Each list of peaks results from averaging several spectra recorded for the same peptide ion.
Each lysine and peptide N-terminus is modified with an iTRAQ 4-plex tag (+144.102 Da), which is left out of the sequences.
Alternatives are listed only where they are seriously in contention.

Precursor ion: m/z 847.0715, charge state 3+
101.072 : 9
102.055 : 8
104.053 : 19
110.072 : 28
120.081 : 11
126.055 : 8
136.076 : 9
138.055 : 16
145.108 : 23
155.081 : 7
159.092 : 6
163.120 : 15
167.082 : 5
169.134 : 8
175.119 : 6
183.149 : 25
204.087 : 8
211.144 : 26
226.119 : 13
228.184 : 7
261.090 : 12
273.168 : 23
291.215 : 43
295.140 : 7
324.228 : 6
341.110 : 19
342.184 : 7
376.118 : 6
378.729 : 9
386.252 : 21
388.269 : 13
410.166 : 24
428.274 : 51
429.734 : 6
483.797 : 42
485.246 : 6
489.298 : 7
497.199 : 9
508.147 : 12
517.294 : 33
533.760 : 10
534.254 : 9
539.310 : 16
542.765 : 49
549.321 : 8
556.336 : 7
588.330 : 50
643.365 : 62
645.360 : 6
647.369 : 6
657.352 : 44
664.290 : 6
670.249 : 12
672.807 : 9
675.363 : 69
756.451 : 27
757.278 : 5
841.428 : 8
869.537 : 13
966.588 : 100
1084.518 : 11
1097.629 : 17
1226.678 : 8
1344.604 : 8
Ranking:
1. QLMASPS(ph)QDMEMPLISQHK [0.70]
2. QLMAS(ph)PSQDMEMPLISQHK [0.30]
Protein match: Tyrosine-protein kinase transmembrane receptor ROR2 (Ror2, Q9Z138)
Residues: 443-461
Species: Mus musculus
Marked peaks, assuming the first: 291.215 = y(1)+; 428.274 = y(2)+; 556.336 = y(3)+; 643.365 = y(4)+; 756.451 = y(5)+; 378.729 = y(5)++; 869.537 = y(6)+; 966.588 = y(7)+; 483.797 = y(7)++; 1097.629 = y(8)+; 549.321 = y(8)++; 1226.678 = y(9)+; 273.168 = b(1)+; 386.252 = b(2)+; 517.294 = b(3)+; 588.330 = b(4)+; 675.363 = b(5)+; 539.310 = y(3)-NH3+; 657.352 = b(5)-H2O+; 1084.518 = b(9)-H3PO4+; 1344.604 = b(11)-H3PO4+; 489.298 = a(3)+; 647.369 = a(5)+; 183.149 = internal-PL-CO; 211.144 = internal-PL; 261.090 = internal-ME; 324.228 = internal-PLI; 342.184 = internal-MPL; 376.118 = internal-DME; 508.147 = internal-PS(ph)QD; 101.072 = Q immonium; 102.055 = E immonium; 104.053 = M immonium; 110.072 = H immonium; 145.108 = whole tag

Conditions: Organism(s): Mus musculus. Dissociation method: HCD.